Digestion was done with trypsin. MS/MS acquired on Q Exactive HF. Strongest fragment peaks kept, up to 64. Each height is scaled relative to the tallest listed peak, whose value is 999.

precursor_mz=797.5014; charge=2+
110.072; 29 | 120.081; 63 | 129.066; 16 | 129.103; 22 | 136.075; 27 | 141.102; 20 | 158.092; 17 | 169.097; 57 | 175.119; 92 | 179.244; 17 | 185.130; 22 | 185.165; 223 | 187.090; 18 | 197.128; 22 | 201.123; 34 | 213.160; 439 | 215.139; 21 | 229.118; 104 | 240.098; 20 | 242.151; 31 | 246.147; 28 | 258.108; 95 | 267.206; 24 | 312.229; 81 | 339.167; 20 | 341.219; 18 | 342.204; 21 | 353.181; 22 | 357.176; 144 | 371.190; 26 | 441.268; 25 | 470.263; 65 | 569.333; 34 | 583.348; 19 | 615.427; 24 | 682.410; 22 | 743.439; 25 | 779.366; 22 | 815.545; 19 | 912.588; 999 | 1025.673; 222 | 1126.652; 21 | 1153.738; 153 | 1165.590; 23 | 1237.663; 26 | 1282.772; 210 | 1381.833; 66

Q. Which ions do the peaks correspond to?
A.
y1-NH3 158.09
y1 175.12
a2 185.17
int. TL-H2O 197.13
int. TV 201.12
b2 213.16
int. TL 215.14
int. VE 229.12
int. EQ-H2O 240.10
int. QL 242.15
int. EQ 258.11
b3 312.23
int. VEQ-H2O 339.17
int. LVE 342.20
int. EQL-H2O 353.18
int. VEQ 357.18
int. EQL 371.19
b4 441.27
int. LVEQ 470.26
b5 569.33
y5 615.43
b6 682.41
y7 815.55
y8 912.59
y9 1025.67
y10 1153.74
y11 1282.77
y12 1381.83

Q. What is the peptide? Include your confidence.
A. VLVEQLPTVTLLLR
Estimated probability: 0.99